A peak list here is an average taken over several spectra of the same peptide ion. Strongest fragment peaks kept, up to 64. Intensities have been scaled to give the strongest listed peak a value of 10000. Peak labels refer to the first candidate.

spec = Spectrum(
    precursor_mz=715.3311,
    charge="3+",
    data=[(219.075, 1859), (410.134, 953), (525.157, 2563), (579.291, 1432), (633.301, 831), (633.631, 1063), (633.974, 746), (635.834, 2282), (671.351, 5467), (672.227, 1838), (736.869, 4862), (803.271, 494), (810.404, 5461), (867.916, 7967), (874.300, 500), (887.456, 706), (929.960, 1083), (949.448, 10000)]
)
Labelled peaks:
y10(2+)	579.291
y11(2+) +L	635.834
y12(2+) +A	671.351
y13(2+) +M	736.869
y14(2+) +F	810.404
y15(2+) +D	867.916
y16(2+) +Y	949.448
y16(3+)	633.301
b3 +DMY	410.134
b4 +D	525.157
b5 +F	672.227
b6 +M	803.271
b7 +A	874.300
a2	219.075
y16(3+) iso1	633.631
y16(3+) iso2	633.974
Best candidate: DMYDFMALDRPSTPTIDR
Chance of being right: 90%
Mods: none
Intensity explained: 96%
From protein: 1,4-alpha-glucan-branching enzyme 2, chloroplastic/amyloplastic (SBE1, Q08047)
Position in protein: 587-604
Organism: Zea mays
Residues whose order the peaks leave open: D1-M2, D9-R18

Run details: Taxonomy: Zea mays. Dissociation method: CID.